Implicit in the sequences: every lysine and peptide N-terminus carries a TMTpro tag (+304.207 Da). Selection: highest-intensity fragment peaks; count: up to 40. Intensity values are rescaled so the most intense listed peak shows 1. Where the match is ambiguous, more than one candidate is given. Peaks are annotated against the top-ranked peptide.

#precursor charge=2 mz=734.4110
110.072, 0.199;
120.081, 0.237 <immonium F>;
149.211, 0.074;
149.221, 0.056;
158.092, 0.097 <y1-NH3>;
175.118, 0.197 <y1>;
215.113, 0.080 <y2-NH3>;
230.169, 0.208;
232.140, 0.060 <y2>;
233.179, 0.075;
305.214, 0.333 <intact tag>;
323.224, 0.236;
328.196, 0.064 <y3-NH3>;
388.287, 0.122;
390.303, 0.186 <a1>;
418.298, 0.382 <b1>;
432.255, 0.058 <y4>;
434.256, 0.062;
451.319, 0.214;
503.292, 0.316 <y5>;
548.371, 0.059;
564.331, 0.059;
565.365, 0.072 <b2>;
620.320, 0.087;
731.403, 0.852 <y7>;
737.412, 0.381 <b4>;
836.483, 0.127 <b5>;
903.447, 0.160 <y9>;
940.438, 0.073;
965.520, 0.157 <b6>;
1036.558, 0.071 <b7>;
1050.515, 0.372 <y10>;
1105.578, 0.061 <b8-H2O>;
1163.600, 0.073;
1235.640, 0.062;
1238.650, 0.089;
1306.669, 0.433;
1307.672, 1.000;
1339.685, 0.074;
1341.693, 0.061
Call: LFGDVEASLGR
Assignment confidence: confident, 99%
Error: +1.4 ppm
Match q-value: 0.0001
Protein: Conserved oligomeric Golgi complex subunit 8 (Cog8, Q9JJA2)
Organism: Mus musculus
Observed mass: 1466.807 Da
Residues the ladder does not order: G3-D4, S8-L9

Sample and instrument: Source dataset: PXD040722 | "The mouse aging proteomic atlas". The analysed material came from Mus musculus. The sample: strain: C57BL/6J; genotype: wild type; mixed in run: ages 6, 15, 24 and 30 months. Proteins were digested with trypsin. Tandem mass spectra were obtained on Orbitrap Fusion Lumos.